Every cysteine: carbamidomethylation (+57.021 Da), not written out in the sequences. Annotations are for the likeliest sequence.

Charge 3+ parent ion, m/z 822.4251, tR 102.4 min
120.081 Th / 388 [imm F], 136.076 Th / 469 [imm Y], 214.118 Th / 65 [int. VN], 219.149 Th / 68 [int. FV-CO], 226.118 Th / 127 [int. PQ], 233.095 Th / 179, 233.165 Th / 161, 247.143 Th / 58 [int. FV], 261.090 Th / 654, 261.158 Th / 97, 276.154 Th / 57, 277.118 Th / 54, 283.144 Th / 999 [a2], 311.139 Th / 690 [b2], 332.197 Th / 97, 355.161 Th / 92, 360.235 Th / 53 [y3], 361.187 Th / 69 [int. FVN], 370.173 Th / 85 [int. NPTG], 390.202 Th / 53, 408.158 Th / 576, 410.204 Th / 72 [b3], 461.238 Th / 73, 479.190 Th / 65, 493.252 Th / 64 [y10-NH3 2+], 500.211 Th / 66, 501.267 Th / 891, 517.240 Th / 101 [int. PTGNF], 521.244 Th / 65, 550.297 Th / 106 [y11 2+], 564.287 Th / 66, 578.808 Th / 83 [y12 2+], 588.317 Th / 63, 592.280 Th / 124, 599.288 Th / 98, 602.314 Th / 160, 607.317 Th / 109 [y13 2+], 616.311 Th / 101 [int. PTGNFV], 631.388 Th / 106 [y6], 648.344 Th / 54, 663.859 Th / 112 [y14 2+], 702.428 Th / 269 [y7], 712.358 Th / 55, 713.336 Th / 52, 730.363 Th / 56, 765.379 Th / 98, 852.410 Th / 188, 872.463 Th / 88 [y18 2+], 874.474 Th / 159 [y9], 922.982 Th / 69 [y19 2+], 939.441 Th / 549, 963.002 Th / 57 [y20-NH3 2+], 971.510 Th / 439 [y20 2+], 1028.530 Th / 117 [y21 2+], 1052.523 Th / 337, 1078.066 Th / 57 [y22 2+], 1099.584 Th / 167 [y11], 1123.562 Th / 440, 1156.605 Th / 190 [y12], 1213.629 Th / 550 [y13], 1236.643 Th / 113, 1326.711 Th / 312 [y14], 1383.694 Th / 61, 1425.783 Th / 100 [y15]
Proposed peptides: {"YFVNPTGNFVIGGPQGDAGLTGRK": "99%"}
Formula: C111H169N31O33; Precursor error: +1.4 ppm; Explained intensity: 53%; Precursor neutral mass: 2464.253 Da

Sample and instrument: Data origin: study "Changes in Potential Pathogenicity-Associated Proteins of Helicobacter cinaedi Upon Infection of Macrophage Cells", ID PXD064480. The sample material stems from Helicobacter cinaedi CCUG 18818 = ATCC BAA-847. The sample: strain: ATCC BAA-847. Digestion was done with trypsin. Instrument of acquisition: Q Exactive HF.